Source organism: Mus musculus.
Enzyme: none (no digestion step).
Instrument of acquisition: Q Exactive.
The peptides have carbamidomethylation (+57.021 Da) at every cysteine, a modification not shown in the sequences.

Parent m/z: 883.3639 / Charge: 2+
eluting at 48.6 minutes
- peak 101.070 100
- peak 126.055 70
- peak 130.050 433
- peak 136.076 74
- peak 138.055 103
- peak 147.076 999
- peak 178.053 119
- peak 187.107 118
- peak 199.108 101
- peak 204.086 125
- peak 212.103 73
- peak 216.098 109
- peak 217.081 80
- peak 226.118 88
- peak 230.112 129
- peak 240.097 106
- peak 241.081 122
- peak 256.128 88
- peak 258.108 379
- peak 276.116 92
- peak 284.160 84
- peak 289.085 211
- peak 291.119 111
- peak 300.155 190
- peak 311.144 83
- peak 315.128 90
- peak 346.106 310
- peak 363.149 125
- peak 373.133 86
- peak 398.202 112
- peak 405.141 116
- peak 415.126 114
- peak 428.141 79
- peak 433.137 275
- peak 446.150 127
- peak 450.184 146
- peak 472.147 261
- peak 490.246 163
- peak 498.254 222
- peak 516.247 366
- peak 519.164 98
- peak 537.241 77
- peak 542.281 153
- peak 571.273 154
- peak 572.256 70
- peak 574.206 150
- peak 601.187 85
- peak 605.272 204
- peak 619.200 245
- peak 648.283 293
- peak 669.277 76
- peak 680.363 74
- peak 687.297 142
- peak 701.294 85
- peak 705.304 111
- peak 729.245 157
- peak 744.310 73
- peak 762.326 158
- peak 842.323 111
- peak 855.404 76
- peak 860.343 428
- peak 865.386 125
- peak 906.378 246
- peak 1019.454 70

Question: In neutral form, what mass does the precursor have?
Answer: Taking the proton mass 1.00728 off the m/z and then multiplying by 2 gives 1764.713 Da.

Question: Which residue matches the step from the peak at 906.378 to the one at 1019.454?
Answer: The distance between the peaks is 113.076, which fits the residue mass of leucine or isoleucine (L/I), 113.084.

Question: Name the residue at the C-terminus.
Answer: Glutamine, Q.

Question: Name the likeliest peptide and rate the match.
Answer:
* [Acetyl]-MDGSGEQLGSGGPTSSEQ (confidence 99%)

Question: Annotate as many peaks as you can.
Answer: Q immonium = 101.070; y1-NH3 = 130.050; y1 = 147.076; PT internal = 199.108; GGP internal = 212.103; SE internal = 217.081; GPT internal = 256.128; y2-H2O = 258.108; y2 = 276.116; b2 = 289.085; GEQ internal = 315.128; b3 = 346.106; y3 = 363.149; a4 = 405.141; b4-H2O = 415.126; b4 = 433.137; y4 = 450.184; b5-H2O = 472.147; b6-H2O = 601.187; b6 = 619.200; y6 = 648.283; y7-H2O = 687.297; y7 = 705.304; b7-H2O = 729.245; y8-H2O = 744.310; y8 = 762.326; b8 = 860.343; y10 = 906.378; y11 = 1019.454

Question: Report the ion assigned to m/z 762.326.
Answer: The identity of the m/z 762.326 peak is y8: the last 8 residues (GGPTSSEQ), charge 1+.